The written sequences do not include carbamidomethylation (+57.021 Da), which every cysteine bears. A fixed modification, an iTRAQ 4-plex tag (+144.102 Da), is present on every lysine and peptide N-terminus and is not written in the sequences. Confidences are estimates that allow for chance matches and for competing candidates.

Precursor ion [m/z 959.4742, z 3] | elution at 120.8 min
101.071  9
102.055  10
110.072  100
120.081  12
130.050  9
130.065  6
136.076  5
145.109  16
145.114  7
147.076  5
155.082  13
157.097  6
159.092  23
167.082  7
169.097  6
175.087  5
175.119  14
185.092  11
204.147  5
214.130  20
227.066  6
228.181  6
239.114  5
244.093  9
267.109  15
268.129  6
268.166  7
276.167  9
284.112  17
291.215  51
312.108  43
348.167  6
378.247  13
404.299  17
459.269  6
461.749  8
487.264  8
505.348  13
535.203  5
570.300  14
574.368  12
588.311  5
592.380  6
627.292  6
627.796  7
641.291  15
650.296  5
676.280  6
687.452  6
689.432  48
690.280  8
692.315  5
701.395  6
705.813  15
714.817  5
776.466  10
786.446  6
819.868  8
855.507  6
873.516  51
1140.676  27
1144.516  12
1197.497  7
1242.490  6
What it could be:
1. S(ph)PGSGSQSSGWHEVEPGLPSPSTLK, probability 90%
Chemical formula: C116[13C]6H191N32[15N]2O44P
Monoisotopic mass: 2875.3633 Da
Error: +13.0 ppm
Cleavages seen: 11 of 24
Protein's organism: Mus musculus
Measured neutral mass: 2875.401 Da
Order not shown by the fragments: P2-W11, E13-E15, P16-L18
Ions assigned: immonium Q at 101.071, immonium E at 102.055, immonium H at 110.072, tag ion at 145.109, PG internal at 155.082, PS-CO internal at 157.097, immonium W at 159.092, PS-H2O internal at 167.082, PS internal at 185.092, HE-CO internal at 239.114, HE internal at 267.109, PGL internal at 268.166, a1 at 284.112, y1 at 291.215, b1 at 312.108, y2 at 404.299, y3 at 505.348, b4-H2O at 535.203, y4-H2O at 574.368, y4 at 592.380, b12-H3PO4^2+ at 641.291, y5 at 689.432, b12^2+ at 690.280, b13-H3PO4^2+ at 705.813, y6 at 776.466, b15-H3PO4^2+ at 819.868, y7-H2O at 855.507, y7 at 873.516, y10 at 1140.676, b11-H3PO4 at 1144.516, b11 at 1242.490

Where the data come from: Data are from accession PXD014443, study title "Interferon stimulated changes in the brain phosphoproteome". Origin (species): Mus musculus. The protease used was trypsin. Instrument: Q Exactive.